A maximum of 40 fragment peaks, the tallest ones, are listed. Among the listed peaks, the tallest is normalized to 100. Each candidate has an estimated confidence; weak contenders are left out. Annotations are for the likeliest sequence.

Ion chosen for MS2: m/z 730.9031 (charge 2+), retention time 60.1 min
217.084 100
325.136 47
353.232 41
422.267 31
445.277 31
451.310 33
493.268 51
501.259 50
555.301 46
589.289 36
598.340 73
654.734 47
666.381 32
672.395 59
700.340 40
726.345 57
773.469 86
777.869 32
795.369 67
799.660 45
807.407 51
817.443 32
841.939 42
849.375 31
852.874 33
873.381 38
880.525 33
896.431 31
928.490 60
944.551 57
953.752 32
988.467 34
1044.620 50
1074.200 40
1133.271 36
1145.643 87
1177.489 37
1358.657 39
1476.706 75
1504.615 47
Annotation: b2 (217.084), y4 (445.277), y7 (672.395), y11 (1044.620), y12 (1145.643)
Possible peptides:
* DTVTTGLTGAVNLAK (fairly high)
Mass error: +2.3 ppm
Intensity explained: 17%
Bond coverage: 5 of 14
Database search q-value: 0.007
Protein match: Perilipin 4 (Plin4, M0R7S5)
Residues: 824-838
Measured neutral mass: 1459.792 Da

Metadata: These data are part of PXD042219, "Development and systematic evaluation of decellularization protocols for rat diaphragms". The sample analysed here came from Rattus norvegicus. About 5 mg decellularized diaphragm tissue was homogenized and lyophilized, then digested by filter-aided sample preparation (FASP). Nano-LC (UltiMate 3000) coupled to an ESI-QTOF Impact II mass spectrometer. The digestion used trypsin. The instrument in this experiment was impact II.